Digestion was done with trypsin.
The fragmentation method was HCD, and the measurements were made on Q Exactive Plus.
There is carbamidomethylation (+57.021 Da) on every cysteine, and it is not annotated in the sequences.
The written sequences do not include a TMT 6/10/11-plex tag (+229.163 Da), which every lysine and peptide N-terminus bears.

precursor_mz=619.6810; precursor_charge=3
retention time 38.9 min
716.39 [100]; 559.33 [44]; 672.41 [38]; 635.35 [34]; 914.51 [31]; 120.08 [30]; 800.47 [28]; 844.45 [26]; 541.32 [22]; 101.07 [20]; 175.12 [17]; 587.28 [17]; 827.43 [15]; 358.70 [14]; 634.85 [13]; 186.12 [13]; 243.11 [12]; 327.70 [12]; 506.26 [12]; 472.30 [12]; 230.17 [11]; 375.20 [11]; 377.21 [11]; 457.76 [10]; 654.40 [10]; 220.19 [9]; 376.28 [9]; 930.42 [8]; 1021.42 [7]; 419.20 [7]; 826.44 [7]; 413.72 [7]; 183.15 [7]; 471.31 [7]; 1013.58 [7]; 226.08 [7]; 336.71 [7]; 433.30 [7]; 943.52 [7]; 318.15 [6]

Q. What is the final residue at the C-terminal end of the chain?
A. Arginine (R)

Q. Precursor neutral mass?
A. That works out to 1856.021 Da: (m/z − 1.00728) × 3.

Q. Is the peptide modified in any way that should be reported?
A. The answer is no.

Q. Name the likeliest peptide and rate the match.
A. ELSLQNVQPLETTR, probability 99%

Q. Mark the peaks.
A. y1 (175.12), y3 (377.21), y4 (506.26), y6 (716.39), y6^2+ (358.70), y7 (844.45), y8 (943.52), b2 (472.30), b3 (559.33), b4 (672.41), b5 (800.47), b6 (914.51), b7 (1013.58), y7-H2O (826.44), y7-NH3 (827.43), y7-H2O^2+ (413.72), b3-H2O (541.32), b4-H2O (654.40), internal QN (243.11), imm(Q) (101.07), tag ion (230.17)

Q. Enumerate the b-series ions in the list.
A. b2, b3, b4, b5, b6 and b7.

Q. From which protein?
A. GTP cyclohydrolase 1 type 2 homolog (DQK91_07105, A0A6P1ZIW4), residues 118 to 131.

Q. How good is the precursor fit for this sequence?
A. Since the calculated m/z is 619.6808, the error works out to +0.3 ppm.